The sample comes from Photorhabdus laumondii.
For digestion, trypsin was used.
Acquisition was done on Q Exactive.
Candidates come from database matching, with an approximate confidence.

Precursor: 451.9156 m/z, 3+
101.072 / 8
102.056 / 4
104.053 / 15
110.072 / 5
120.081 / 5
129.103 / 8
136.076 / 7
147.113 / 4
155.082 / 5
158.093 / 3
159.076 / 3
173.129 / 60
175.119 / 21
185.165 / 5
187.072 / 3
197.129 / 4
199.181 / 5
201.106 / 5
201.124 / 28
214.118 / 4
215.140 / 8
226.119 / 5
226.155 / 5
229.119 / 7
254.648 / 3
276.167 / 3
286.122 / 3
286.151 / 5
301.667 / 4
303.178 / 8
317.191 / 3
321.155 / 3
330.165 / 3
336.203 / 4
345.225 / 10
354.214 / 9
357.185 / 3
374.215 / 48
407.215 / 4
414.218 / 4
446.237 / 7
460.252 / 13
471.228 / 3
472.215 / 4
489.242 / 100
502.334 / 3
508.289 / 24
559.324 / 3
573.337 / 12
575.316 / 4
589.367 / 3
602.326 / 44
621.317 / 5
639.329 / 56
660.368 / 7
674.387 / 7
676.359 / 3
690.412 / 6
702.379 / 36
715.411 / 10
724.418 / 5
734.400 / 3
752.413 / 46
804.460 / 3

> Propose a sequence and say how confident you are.
* KPQPGMLLDAQR | high, 99%

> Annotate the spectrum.
175.12 -> y1 +R | 303.18 -> y2 +Q | 374.22 -> y3 +A | 489.24 -> y4 +D | 602.33 -> y5 +L | 301.67 -> y5 2+ | 715.41 -> y6 +L | 226.16 -> b2 +KP | 354.21 -> b3 +Q | 508.29 -> b5 +PG | 254.65 -> b5 2+ | 639.33 -> b6 +M | 752.41 -> b7 +L | 158.09 -> y1-NH3 | 286.15 -> y2-NH3 | 357.19 -> y3-NH3 | 471.23 -> y4-H2O | 472.22 -> y4-NH3 | 336.20 -> b3-H2O | 621.32 -> b6-H2O | 734.40 -> b7-H2O | 724.42 -> a7 | 446.24 -> precursor-NH3 3+ | 155.08 -> internal PG | 159.08 -> internal DA-CO | 187.07 -> internal DA | 201.12 -> internal LD-CO | 226.12 -> internal PQ | 229.12 -> internal LD | 286.12 -> internal PGM | 101.07 -> imm(Q) | 104.05 -> imm(M)
Likely also present: VNTSLLTR [z=2] - 214.12 -> b2 | 276.17 -> y2 | 502.33 -> y4 | 589.37 -> y5 | 690.41 -> y6 | 804.46 -> y7